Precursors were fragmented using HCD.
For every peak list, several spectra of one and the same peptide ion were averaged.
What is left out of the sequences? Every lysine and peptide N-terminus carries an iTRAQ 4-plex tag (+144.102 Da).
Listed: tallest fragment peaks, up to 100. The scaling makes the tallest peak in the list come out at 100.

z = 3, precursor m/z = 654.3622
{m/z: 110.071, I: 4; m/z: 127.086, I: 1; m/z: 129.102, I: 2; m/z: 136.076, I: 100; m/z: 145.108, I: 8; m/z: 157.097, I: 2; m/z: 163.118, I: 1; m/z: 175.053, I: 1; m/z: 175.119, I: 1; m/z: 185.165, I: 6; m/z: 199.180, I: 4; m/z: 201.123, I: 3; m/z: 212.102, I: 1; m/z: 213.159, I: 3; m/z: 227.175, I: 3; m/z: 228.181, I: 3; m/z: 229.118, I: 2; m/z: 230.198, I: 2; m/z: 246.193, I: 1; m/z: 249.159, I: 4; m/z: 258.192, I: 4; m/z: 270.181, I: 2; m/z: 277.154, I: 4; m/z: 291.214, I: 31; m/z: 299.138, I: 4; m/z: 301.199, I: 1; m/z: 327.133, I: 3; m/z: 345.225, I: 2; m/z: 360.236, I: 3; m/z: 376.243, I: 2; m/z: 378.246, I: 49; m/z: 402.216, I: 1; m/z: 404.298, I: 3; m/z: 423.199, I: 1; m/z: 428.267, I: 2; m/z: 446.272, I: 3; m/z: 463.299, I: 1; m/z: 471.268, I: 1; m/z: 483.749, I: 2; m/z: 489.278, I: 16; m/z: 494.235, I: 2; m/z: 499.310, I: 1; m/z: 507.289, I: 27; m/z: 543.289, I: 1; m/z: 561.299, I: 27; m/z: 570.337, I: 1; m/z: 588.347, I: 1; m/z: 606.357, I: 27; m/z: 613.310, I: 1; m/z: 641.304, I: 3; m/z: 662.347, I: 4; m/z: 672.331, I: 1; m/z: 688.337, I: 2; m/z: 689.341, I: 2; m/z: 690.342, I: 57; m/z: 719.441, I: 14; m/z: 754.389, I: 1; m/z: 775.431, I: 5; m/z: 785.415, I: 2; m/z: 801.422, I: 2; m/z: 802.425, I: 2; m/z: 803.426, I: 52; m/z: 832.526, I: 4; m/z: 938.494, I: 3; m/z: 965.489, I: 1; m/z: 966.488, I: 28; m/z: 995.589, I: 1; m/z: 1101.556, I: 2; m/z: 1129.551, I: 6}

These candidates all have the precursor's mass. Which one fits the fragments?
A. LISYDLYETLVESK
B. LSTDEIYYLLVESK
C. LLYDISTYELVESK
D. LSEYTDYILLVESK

The peptide is LSTDEIYYLLVESK (B).

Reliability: 99%
Assignments:
136.076: Imm-Y
690.342: b5
803.426: b6
378.246: y2
291.214: y1
966.488: b7
561.299: b4
507.289: y3
606.357: y4
489.278: y3-H2O
719.441: y5
145.108: tag ion
185.165: internal LV-CO
1129.551: b8
775.431: a6
662.347: a5
249.159: internal IY-CO
299.138: internal YY-CO
277.154: internal IY
832.526: y6
199.180: internal LL-CO
258.192: b1
227.175: internal LL
938.494: a7
360.236: y2-H2O
327.133: internal YY
213.159: internal LV
446.272: b3
201.123: internal VE-CO
229.118: internal VE
428.267: b3-H2O
345.225: b2
230.198: a1
785.415: b6-H2O
1101.556: a8
588.347: y4-H2O
543.289: b4-H2O
672.331: b5-H2O
995.589: y7